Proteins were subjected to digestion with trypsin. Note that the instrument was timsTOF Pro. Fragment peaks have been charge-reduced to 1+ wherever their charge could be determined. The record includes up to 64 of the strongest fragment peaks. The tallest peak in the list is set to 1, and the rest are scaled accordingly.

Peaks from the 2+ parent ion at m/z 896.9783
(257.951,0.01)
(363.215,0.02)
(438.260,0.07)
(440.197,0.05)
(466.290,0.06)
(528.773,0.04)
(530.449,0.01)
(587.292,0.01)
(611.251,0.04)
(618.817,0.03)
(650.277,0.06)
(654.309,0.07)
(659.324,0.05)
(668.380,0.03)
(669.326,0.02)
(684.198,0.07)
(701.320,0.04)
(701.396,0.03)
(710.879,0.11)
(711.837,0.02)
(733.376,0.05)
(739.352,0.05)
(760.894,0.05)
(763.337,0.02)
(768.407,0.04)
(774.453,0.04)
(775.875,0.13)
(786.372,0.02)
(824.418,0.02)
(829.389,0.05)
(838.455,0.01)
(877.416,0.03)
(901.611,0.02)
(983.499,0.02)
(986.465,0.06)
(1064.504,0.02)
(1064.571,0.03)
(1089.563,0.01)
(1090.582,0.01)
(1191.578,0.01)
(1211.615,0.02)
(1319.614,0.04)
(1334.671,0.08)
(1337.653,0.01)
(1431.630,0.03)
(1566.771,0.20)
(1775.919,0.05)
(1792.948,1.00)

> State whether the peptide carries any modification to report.
No, none.

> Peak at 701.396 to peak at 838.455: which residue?
The interval measures 137.059 and matches histidine (H), residue mass 137.059.

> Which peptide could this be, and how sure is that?
LITQTFNHHNQLAQK [0.99]

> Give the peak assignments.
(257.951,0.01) ?
(363.215,0.02) ?
(438.260,0.07) ?
(440.197,0.05) ?
(466.290,0.06) ?
(528.773,0.04) ?
(530.449,0.01) ?
(587.292,0.01) ?
(611.251,0.04) ?
(618.817,0.03) y10++
(650.277,0.06) ?
(654.309,0.07) ?
(659.324,0.05) b11-NH3++
(668.380,0.03) ?
(669.326,0.02) ?
(684.198,0.07) ?
(701.320,0.04) ?
(701.396,0.03) y6
(710.879,0.11) ?
(711.837,0.02) ?
(733.376,0.05) y12++
(739.352,0.05) ?
(760.894,0.05) ?
(763.337,0.02) ?
(768.407,0.04) ?
(774.453,0.04) ?
(775.875,0.13) ?
(786.372,0.02) ?
(824.418,0.02) ?
(829.389,0.05) ?
(838.455,0.01) y7
(877.416,0.03) ?
(901.611,0.02) ?
(983.499,0.02) ?
(986.465,0.06) ?
(1064.504,0.02) ?
(1064.571,0.03) ?
(1089.563,0.01) y9
(1090.582,0.01) ?
(1191.578,0.01) ?
(1211.615,0.02) ?
(1319.614,0.04) ?
(1334.671,0.08) b11
(1337.653,0.01) y11
(1431.630,0.03) ?
(1566.771,0.20) y13
(1775.919,0.05) ?
(1792.948,1.00) p

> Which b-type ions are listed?
b11.

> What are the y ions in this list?
y6, y7, y9, y10, y11, y12 and y13.

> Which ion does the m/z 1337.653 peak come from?
The ion y11 gives the peak at m/z 1337.653; it corresponds to the last 11 residues (TFNHHNQLAQK), charge 1+.